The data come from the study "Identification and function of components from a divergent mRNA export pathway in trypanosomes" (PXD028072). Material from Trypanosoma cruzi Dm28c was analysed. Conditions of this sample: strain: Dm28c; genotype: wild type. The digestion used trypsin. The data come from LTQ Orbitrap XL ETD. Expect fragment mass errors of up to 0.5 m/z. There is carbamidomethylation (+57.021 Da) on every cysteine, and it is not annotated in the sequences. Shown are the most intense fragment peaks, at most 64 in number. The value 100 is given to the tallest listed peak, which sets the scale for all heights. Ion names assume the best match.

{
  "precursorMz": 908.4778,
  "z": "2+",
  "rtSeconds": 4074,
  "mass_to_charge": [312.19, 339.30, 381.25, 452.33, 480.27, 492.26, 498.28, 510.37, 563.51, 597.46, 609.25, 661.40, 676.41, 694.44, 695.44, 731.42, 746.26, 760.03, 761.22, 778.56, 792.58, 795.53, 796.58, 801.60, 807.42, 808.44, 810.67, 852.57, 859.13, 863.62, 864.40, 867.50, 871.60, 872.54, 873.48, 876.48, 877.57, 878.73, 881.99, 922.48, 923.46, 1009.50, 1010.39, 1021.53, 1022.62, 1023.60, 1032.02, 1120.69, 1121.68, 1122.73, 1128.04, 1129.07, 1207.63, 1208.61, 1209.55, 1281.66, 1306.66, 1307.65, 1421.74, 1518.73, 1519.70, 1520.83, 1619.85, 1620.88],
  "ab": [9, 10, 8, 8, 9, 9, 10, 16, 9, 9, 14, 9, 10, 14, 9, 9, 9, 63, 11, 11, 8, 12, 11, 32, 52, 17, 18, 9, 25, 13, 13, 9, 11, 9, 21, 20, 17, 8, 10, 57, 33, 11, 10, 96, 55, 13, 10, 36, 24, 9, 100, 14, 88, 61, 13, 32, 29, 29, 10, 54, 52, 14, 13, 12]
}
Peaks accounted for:
694.44	y6
807.42	y7
922.48	y8
1021.53	y9
1120.69	y10
1207.63	y11
1306.66	y12
1421.74	y13
1518.73	y14
760.03	y14(2+)
1619.85	y15
810.67	y15(2+)
859.13	y16(2+)
510.37	b5
609.25	b6
795.53	b8
1009.50	b10
676.41	y6-H2O
801.60	y15-H2O(2+)
492.26	b5-H2O
876.48	b9-H2O
808.44	y7 M+1
923.46	y8 M+1
1022.62	y9 M+1
1121.68	y10 M+1
1208.61	y11 M+1
1307.65	y12 M+1
1519.70	y14 M+1
1620.88	y15 M+1
Peptide candidates:
  VPTPDVSVVDLT[Formyl]FTAAR (prob. 45%)
  VPTPDVSVVDLTFT[Formyl]AAR (prob. 45%)
Too few site-determining ions to place the modification firmly.
Measured neutral mass: 1814.941 Da